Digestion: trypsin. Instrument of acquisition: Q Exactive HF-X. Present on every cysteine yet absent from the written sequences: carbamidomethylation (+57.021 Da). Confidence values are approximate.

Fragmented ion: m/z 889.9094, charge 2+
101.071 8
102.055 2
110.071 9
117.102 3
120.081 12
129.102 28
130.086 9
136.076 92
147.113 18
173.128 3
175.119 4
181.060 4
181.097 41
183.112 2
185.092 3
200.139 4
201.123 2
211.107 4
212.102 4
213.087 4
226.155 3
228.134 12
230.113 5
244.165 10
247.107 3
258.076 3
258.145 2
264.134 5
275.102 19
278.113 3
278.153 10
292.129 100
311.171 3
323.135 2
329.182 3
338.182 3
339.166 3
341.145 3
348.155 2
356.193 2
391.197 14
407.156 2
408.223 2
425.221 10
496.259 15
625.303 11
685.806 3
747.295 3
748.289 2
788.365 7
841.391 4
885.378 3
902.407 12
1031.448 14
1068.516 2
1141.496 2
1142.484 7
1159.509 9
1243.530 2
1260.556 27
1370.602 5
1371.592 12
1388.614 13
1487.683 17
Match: YQVQTQENYEAFMK (confidence 99%)
Modifications: none
Elemental formula: C79H115N19O26S
Theoretical neutral mass: 1777.7981 Da
Error: +3.4 ppm
Cleavages seen: 12 of 13
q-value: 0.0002
Marked peaks: imm Q 101.071 | imm E 102.055 | imm F 120.081 | y1-18 129.102 | y1-17 130.086 | imm Y 136.076 | y1 147.113 | internal QV-28 200.139 | internal QT-18 212.102 | internal QV 228.134 | internal QT 230.113 | a2 264.134 | b2-17 275.102 | internal NY 278.113 | y2 278.153 | b2 292.129 | internal VQT-18 311.171 | internal VQT 329.182 | internal EAF 348.155 | internal QVQ 356.193 | b3 391.197 | internal ENY 407.156 | y3 425.221 | y4 496.259 | y5 625.303 | y11-18^2+ 685.806 | y6 788.365 | y7-17 885.378 | y7 902.407 | y8 1031.448 | y9-18 1141.496 | y9-17 1142.484 | y9 1159.509 | y10-17 1243.530 | y10 1260.556 | y11-18 1370.602 | y11-17 1371.592 | y11 1388.614 | y12 1487.683